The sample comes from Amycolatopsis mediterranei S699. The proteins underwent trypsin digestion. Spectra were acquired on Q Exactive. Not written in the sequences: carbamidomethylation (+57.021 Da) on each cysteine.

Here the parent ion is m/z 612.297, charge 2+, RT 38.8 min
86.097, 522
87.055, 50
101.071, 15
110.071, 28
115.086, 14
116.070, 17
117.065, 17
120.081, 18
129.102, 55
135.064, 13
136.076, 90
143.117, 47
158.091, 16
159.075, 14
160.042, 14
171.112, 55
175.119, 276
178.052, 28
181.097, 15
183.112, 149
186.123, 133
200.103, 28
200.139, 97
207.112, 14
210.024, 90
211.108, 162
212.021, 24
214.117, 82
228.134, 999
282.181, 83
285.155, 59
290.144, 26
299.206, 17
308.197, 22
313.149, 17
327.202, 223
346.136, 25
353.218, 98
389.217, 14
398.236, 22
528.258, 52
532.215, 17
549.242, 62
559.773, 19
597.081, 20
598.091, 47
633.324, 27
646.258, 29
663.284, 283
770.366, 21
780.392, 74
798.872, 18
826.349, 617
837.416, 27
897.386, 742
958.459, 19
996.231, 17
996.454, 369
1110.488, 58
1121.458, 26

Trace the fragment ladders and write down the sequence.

The precursor, m/z 612.297 with charge state 2+, has neutral mass 1222.579 Da.

For the y series, read from the C-terminus and start from water plus a proton (19.018):
y1 175.119: +156.101 = R
y2 290.144: +115.025 = D
y3 389.217: +99.073 = V
y4 549.242: +160.025 = C(+57.02)
y5 663.284: +114.042 = N
y6 826.349: +163.065 = Y
y7 897.386: +71.037 = A
y8 996.454: +99.068 = V
y9 1110.488: +114.034 = N
How far from the last y ion to MH+? 113.10 = L/I

b ladder as read from the N-terminus, with a proton (1.007) as the base:
b2 228.134: +227.127 = a gap that fits A + R, or L/I + N, or Q + V (order open)
b3 327.202: +99.068 = V
b4 398.236: +71.034 = A

The spectrum is assigned to LNVAYNCVDR, calculated mass 1222.576 Da. Telling L from I takes more than these masses.

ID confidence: almost certain
Annotation: 175.119 [y1], 290.144 [y2], 389.217 [y3], 549.242 [y4], 663.284 [y5], 826.349 [y6], 897.386 [y7], 996.454 [y8], 1110.488 [y9], 228.134 [b2], 327.202 [b3], 398.236 [b4], 158.091 [y1-NH3], 532.215 [y4-NH3], 646.258 [y5-NH3], 211.108 [b2-NH3], 200.139 [a2], 299.206 [a3], 143.117 [VA-CO internal], 171.112 [VA internal], 186.123 [NV-CO internal], 214.117 [NV internal], 285.155 [NVA internal], 86.097 [Imm-L/I], 87.055 [Imm-N], 136.076 [Imm-Y]